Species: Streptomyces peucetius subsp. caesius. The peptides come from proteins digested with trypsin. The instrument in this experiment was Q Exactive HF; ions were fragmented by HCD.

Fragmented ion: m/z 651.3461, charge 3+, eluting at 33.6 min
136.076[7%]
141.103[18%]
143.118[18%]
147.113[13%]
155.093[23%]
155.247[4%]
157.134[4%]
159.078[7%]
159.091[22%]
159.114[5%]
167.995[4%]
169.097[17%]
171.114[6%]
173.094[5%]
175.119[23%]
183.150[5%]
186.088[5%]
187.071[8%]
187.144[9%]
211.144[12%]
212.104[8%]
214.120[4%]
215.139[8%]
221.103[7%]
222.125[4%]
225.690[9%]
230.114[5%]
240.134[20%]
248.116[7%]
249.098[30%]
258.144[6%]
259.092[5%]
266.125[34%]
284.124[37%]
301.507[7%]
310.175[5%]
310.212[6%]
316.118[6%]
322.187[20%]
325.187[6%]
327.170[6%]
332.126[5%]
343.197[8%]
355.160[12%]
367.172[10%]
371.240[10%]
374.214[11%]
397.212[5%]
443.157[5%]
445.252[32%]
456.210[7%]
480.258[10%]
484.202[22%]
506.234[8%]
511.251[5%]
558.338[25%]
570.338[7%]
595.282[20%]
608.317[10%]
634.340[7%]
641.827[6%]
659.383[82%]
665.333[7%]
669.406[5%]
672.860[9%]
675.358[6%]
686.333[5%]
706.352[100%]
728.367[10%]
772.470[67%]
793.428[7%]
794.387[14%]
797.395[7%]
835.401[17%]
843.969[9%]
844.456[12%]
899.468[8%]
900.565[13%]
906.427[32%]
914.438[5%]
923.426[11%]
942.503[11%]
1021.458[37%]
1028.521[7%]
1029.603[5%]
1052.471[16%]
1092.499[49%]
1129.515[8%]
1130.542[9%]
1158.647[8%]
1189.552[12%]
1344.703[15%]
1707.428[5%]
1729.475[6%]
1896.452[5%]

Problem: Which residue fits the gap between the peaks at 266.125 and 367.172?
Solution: The spacing of 101.047 matches threonine (T), whose residue mass is 101.048.

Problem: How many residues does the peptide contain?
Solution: Its length is 17 residues.

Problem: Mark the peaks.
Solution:
ion	m/z
y1 +R	175.119
y3 +AQ	374.214
y4 +A	445.252
y5 +L	558.338
y6 +T	659.383
y7 +L	772.470
y8 +K	900.565
y9 +E	1029.603
y10 +E	1158.647
y12 +GE	1344.703
y12(2+)	672.860
y14(2+) +LQ	793.428
y15(2+) +T	843.969
b2 +HQ	266.125
b3 +T	367.172
b4 +L	480.258
b5 +Q	608.317
b6 +G	665.333
b7 +E	794.387
b8 +E	923.426
b9 +E	1052.471
y13-NH3(2+)	728.367
y16-NH3(2+)	899.468
b2-H2O	248.116
b2-NH3	249.098
internal-QTL-H2O	325.187
internal-QTL	343.197

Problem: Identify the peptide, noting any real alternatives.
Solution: HQTLQGEEEKLTLAAQR, firm, 99%

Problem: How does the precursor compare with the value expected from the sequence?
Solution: Referenced to the computed m/z of 651.3447, the error is +2.1 ppm.

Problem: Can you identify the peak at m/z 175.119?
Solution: m/z 175.119, ion y1, the last residue (R), charge 1+.

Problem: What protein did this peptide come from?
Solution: PspA/IM30 family protein (OGH68_09520, A0ABY6I4D9), residues 105 to 121.

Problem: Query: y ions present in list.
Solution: y1, y3, y4, y5, y6, y7, y8, y9, y10, y12, y14 and y15.